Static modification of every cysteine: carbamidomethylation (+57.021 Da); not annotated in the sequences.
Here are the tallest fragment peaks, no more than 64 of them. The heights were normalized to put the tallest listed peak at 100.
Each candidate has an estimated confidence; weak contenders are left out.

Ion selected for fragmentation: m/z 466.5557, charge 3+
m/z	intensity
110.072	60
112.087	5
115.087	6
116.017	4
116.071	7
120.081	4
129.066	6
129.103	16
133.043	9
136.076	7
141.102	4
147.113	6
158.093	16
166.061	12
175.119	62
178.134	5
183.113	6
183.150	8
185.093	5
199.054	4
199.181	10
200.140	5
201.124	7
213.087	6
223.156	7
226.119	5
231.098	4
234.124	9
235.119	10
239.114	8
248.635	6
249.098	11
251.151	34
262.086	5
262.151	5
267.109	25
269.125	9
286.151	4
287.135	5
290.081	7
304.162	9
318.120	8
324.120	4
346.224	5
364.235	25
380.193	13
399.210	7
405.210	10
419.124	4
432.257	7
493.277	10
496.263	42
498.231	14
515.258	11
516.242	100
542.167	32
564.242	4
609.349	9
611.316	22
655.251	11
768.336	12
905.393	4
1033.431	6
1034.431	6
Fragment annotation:
- 175.119: y1 +R
- 262.151: y2 +S
- 399.210: y3 +H
- 496.263: y4 +P
- 248.635: y4++
- 609.349: y5 +L
- 290.081: b2 +CE
- 419.124: b3 +E
- 158.093: y1-NH3
- 133.043: a1
- 262.086: a2
- 110.072: imm(H)
- 112.087: imm(R-NH3)
Top hit: CEEEAAVLPHSR
Probability correct: 99%
Share of listed intensity explained: 29%
Protein match: LIM and calponin homology domains-containing protein 1 (Limch1, Q3UH68)
Protein positions: 333-344
Neutral mass: 1396.645 Da

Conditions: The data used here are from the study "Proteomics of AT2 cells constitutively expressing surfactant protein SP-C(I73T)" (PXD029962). In terms of species, the sample is from Mus musculus. Sample conditions: strain: C57BL/6J; material: isolated lung alveolar type 2 cells; genotype: Sftpc I73T knock-in (I73T/CreERT). Digestion was done with trypsin. Instrument = Q Exactive HF; fragmentation = HCD.